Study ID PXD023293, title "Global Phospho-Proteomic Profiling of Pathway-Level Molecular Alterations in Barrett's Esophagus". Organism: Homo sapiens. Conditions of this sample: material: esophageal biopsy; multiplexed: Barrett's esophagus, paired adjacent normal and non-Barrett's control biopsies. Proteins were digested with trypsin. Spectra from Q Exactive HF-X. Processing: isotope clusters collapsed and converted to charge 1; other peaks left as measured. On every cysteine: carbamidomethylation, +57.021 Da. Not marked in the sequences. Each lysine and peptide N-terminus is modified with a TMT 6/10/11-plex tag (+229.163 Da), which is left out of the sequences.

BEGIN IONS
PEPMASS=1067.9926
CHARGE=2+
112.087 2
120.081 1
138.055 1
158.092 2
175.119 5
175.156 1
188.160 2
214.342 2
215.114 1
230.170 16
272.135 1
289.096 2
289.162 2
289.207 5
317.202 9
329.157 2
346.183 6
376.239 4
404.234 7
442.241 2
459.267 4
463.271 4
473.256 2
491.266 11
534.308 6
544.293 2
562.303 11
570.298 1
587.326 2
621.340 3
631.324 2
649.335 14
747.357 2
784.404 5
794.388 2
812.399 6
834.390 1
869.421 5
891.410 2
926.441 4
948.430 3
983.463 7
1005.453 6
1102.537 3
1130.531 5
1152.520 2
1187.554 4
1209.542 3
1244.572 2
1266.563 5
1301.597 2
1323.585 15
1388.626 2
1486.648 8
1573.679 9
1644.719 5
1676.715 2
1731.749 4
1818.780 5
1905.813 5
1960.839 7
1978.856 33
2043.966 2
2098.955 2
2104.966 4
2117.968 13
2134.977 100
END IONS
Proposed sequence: SSSASYGGGFGGGSCQLGGGR (prob. 99%)
Formula: C84[13C]4H136N27[15N]O32S; Calculated monoisotopic mass: 2133.9701 Da; Error: +0.3 ppm; Matched intensity: 83%
Assigned peaks: 175.119 is y1; 289.162 is y3; 346.183 is y4; 459.267 is y5; 587.326 is y6; 747.357 is y7; 834.390 is y8; 891.410 is y9; 948.430 is y10; 1005.453 is y11; 1152.520 is y12; 1209.542 is y13; 1266.563 is y14; 1323.585 is y15; 1486.648 is y16; 1573.679 is y17; 1644.719 is y18; 1731.749 is y19; 1818.780 is y20; 317.202 is b1; 404.234 is b2; 491.266 is b3; 562.303 is b4; 649.335 is b5; 812.399 is b6; 869.421 is b7; 926.441 is b8; 983.463 is b9; 1130.531 is b10; 1187.554 is b11; 1244.572 is b12; 1301.597 is b13; 1388.626 is b14; 1676.715 is b16; 158.092 is y1-NH3; 215.114 is y2-NH3; 272.135 is y3-NH3; 329.157 is y4-NH3; 442.241 is y5-NH3; 570.298 is y6-NH3; 473.256 is b3-H2O; 544.293 is b4-H2O; 631.324 is b5-H2O; 794.388 is b6-H2O; 289.207 is a1; 376.239 is a2; 463.271 is a3; 534.308 is a4; 621.340 is a5; 784.404 is a6; 1102.537 is a10; 2134.977 is precursor; 289.096 is int. CQ; 112.087 is imm(R-NH3); 120.081 is imm(F); 230.170 is tag ion